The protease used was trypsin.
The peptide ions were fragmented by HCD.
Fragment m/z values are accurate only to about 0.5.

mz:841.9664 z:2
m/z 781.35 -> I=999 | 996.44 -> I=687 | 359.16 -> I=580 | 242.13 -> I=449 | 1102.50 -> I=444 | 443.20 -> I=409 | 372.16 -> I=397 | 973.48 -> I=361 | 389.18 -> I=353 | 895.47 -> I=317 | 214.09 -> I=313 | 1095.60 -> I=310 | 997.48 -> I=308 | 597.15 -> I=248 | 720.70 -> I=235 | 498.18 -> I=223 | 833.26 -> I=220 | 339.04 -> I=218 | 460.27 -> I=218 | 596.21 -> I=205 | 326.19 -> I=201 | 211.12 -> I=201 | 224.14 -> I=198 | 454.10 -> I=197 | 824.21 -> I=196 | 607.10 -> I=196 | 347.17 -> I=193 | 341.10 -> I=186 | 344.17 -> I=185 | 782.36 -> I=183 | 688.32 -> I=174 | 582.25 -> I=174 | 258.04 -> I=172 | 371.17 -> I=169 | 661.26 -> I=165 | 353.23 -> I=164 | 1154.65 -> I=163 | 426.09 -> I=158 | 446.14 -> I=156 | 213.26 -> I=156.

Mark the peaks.
359.16 y3, 781.35 y7, 895.47 y8, 996.44 y9, 1095.60 y10, 242.13 b2, 389.18 b3, 460.27 b4, 341.10 y3-H2O, 224.14 b2-H2O, 371.17 b3-H2O, 372.16 b3-NH3, 443.20 b4-NH3, 214.09 a2, 833.26 p-H2O++, 782.36 y7 iso1, 997.48 y9 iso1

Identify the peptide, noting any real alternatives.
QLFAQVTNPPIDAIR
Conf.: 99%

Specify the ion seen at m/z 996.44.
The signal at m/z 996.44 is annotated y9: the last 9 residues (TNPPIDAIR), charge 1+.

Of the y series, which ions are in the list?
y3, y7, y8, y9 and y10.

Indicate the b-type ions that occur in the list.
b2, b3 and b4.